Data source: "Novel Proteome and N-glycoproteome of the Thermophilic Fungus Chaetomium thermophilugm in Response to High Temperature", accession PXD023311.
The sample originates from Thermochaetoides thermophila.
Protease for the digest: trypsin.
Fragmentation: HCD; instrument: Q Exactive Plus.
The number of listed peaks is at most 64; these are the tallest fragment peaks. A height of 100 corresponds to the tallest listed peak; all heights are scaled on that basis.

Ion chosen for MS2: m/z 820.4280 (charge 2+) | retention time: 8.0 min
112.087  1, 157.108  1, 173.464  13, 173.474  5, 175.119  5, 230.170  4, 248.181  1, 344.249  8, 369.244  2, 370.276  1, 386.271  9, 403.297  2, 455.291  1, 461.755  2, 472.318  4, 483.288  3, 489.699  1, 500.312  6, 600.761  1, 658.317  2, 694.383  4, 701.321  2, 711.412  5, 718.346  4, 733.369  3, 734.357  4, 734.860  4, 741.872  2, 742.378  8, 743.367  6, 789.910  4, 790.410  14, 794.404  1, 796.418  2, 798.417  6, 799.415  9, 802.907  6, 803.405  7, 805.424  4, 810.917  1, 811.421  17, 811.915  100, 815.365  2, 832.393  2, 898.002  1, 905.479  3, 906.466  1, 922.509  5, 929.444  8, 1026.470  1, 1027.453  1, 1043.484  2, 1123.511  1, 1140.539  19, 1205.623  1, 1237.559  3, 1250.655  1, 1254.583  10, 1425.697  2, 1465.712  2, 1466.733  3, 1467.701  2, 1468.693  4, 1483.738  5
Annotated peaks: 112.087: immonium R-NH3; 157.108: y1-H2O; 175.119: y1; 230.170: intact tag; 386.271: b1; 472.318: a2; 483.288: b2-NH3; 500.312: b2; 694.383: b4-NH3; 701.321: y8-NH3; 711.412: b4; 718.346: y8; 733.369: b13 2+; 811.421: parent-H2O 2+; 811.915: parent-NH3 2+; 815.365: y9-NH3; 832.393: y9; 905.479: b6-NH3; 922.509: b6; 929.444: y10; 1026.470: y11-NH3; 1043.484: y11; 1123.511: y12-NH3; 1140.539: y12; 1237.559: y13-NH3; 1250.655: b10; 1254.583: y13
What it could be:
  [+229.1629]-RNPNPNPSGSTGGR	0.99
Elemental formula: C63[13C]4H111N24[15N]O23
Theoretical neutral mass: 1638.8389 Da
Share of listed intensity explained: 62%
Backbone bonds with an ion: 8 of 13
From protein: 2,4-dienoyl-CoA reductase [(3E)-enoyl-CoA-producing] (CTHT_0030520, G0S3T0)
Organism: Chaetomium thermophilum
Precursor neutral mass: 1638.841 Da
Order not fixed by the main ion series: P7-S10, T11-G13